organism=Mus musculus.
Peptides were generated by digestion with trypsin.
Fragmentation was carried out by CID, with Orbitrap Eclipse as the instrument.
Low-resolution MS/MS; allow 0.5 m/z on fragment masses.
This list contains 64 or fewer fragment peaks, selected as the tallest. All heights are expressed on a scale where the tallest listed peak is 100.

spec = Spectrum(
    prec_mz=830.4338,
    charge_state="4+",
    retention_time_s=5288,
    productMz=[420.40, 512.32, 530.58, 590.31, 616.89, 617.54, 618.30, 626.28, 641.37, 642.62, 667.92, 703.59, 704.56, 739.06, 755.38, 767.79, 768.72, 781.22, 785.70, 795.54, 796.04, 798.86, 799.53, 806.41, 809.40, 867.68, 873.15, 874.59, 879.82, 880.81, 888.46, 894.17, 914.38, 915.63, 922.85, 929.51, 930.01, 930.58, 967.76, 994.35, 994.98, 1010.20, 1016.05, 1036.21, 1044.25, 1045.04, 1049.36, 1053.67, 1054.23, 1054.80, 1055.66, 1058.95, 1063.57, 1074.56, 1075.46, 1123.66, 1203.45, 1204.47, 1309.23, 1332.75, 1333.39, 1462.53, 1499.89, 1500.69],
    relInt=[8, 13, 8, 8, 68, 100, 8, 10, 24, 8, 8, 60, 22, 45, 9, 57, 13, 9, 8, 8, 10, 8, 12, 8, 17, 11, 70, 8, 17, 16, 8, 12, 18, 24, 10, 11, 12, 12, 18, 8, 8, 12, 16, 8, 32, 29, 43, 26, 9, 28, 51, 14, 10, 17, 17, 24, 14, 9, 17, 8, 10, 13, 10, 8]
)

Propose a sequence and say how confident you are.
* [TMTpro]-DLGIPK[TMTpro]PFGPQVEEEC[Carbamidomethyl]C[Carbamidomethyl]LETHVR, probability 99%

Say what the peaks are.
420.40 (b1+), 512.32 (y4+), 590.31 (b3+), 616.89 (b6++), 641.37 (y5+), 703.59 (b4+), 704.56 (b4+ 13C), 739.06 (b8++), 767.79 (b9++), 781.22 (y12++), 873.15 (y19+++), 914.38 (y7+), 929.51 (b12++ or y21+++), 994.35 (b13++), 1016.05 (b21+++), 1044.25 (y17++), 1049.36 (b22+++), 1058.95 (b14++), 1074.56 (y8+), 1203.45 (y9+ or b16++), 1332.75 (y10+)

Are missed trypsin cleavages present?
No missed cleavages.

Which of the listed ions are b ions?
b1, b3, b4, b6, b8, b9, b13, b14, b21 and b22.

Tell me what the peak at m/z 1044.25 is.
m/z 1044.25 represents y17++, namely the last 17 residues (PFGPQVEEECCLETHVR), charge 2+.